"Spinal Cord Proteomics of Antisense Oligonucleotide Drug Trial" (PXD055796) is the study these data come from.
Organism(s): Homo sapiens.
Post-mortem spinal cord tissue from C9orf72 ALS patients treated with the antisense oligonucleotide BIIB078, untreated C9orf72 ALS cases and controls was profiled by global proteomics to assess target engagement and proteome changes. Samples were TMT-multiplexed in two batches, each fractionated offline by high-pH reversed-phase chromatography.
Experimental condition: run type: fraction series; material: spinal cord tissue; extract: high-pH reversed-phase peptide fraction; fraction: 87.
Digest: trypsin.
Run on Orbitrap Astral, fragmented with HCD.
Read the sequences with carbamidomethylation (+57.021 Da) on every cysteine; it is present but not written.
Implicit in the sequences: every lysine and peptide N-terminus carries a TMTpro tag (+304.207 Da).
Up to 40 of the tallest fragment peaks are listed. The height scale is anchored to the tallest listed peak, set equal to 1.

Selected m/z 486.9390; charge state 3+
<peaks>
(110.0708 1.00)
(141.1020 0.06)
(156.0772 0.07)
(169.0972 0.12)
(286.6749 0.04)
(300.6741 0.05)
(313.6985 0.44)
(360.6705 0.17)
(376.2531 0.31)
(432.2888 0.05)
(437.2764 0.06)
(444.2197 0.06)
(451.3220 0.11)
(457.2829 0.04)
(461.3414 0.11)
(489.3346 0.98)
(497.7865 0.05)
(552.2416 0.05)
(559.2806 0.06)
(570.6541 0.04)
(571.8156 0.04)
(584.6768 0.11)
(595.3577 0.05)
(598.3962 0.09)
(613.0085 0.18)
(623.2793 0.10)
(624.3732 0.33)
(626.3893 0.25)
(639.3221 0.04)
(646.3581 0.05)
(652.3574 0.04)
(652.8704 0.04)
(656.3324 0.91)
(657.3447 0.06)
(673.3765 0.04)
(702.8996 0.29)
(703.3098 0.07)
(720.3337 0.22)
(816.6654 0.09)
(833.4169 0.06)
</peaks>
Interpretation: AIHLPAETM[+15.9949]R - 99%
Mods: oxidation on M9 | Chemical formula: C57[13C]7H108N16[15N]2O18S | Theoretical neutral mass: 1457.7985 Da | Precursor error: -2.3 ppm | Backbone bonds with an ion: 6 of 9 | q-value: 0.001 | Protein: Ubiquitin carboxyl-terminal hydrolase 47 (USP47, Q96K76) | Measured neutral mass: 1457.795 Da
Fragment assignments:
110.0708,imm. H
141.1020,internal PA-28
169.0972,internal PA
313.6985,b3^2
360.6705,y6^2
376.2531,b1
461.3414,a2
489.3346,b2
552.2416,y4
559.2806,y5-64
598.3962,a3
623.2793,y5
626.3893,b3
656.3324,y6-64
703.3098,y6-17
720.3337,y6
833.4169,y7